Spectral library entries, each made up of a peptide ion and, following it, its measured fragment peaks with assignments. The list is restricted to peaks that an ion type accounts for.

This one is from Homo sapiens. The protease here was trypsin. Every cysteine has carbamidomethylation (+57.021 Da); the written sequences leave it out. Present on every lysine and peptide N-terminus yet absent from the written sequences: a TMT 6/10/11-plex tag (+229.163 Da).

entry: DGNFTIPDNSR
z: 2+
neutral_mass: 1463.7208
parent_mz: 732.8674
ions:
  - [376.195, 100, "y3"]
  - [764.382, 73, "b5"]
  - [230.170, 42, "tag ion"]
  - [516.261, 38, "b3"]
  - [588.274, 36, "y5"]
  - [175.119, 36, "y1"]
  - [877.468, 33, "b6"]
  - [746.372, 19, "b5-18"]
  - [571.246, 18, "y5-17"]
  - [345.196, 18, "b1"]
  - [635.336, 17, "a4"]
  - [663.326, 17, "b4"]
  - [213.087, 16, "PD internal"]
  - [1120.536, 13, "y10"]
  - [359.167, 9, "y3-17"]
  - [473.210, 9, "y4-18"]
Probability: 99%

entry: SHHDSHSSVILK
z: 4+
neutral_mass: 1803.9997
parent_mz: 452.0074
ions:
  - [376.276, 100, "y1"]
  - [489.361, 94, "y2"]
  - [110.072, 80, "imm H"]
  - [706.348, 43, "b4"]
  - [230.170, 40, "tag ion"]
  - [454.262, 27, "b2"]
  - [602.445, 22, "y3"]
  - [902.446, 22, "a6"]
  - [793.381, 18, "b5"]
  - [999.458, 13, "b7-18"]
  - [225.099, 13, "SH internal"]
  - [1086.494, 13, "b8-18"]
  - [426.266, 12, "a2"]
  - [930.441, 11, "b6"]
  - [317.202, 10, "b1"]
  - [775.367, 9, "b5-18"]
  - [197.105, 8, "SH-28 internal"]
  - [912.425, 8, "b6-18"]
  - [591.322, 8, "b3"]
  - [294.121, 6, "SHS-18 internal"]
  - [253.093, 6, "HD internal"]
  - [312.129, 5, "SHS internal"]
  - [1017.466, 5, "b7"]
  - [207.088, 4, "SH-18 internal"]
  - [340.125, 3, "HDS internal"]
  - [289.206, 3, "a1"]
  - [322.114, 3, "HDS-18 internal"]
  - [367.229, 3, "y8^3"]
  - [563.325, 3, "a3"]
  - [436.250, 3, "b2-18"]
  - [386.262, 3, "y5-17^2"]
  - [765.386, 3, "a5"]
Probability: 99%

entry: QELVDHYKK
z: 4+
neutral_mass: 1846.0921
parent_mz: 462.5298
ions:
  - [110.072, 100, "imm H"]
  - [487.272, 88, "b2"]
  - [600.356, 41, "b3"]
  - [230.170, 39, "tag ion"]
  - [136.076, 31, "imm Y"]
  - [358.230, 30, "b1"]
  - [814.450, 27, "b5"]
  - [376.276, 23, "y1"]
  - [896.597, 18, "y3"]
  - [517.330, 15, "y4^2"]
  - [459.276, 14, "a2"]
  - [253.093, 13, "DH internal"]
  - [102.056, 11, "imm E"]
  - [330.236, 8, "a1"]
  - [572.361, 8, "a3"]
  - [699.423, 8, "b4"]
  - [574.845, 7, "y5^2"]
  - [367.272, 7, "y2^2"]
  - [225.098, 3, "DH-28 internal"]
  - [301.130, 3, "HY internal"]
  - [273.135, 2, "HY-28 internal"]
  - [521.330, 2, "YK internal"]
Probability: 99%

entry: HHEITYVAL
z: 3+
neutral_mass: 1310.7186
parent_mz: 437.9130
ions:
  - [132.102, 100, "y1"]
  - [367.229, 81, "b1"]
  - [136.076, 77, "imm Y"]
  - [415.230, 73, "b5-18^2"]
  - [110.072, 66, "imm H"]
  - [504.287, 62, "b2"]
  - [317.169, 61, "b3^2"]
  - [633.333, 55, "b3"]
  - [230.171, 32, "tag ion"]
  - [203.138, 29, "y2"]
  - [829.456, 23, "b5-18"]
  - [373.711, 21, "b4^2"]
  - [102.055, 17, "imm E"]
  - [339.235, 9, "a1"]
  - [424.234, 8, "b5^2"]
  - [308.160, 8, "b3-18^2"]
  - [252.647, 7, "b2^2"]
  - [476.296, 6, "a2"]
  - [847.464, 5, "b5"]
  - [378.204, 5, "ITY internal"]
  - [718.419, 5, "a4"]
  - [746.411, 5, "b4"]
Probability: 99%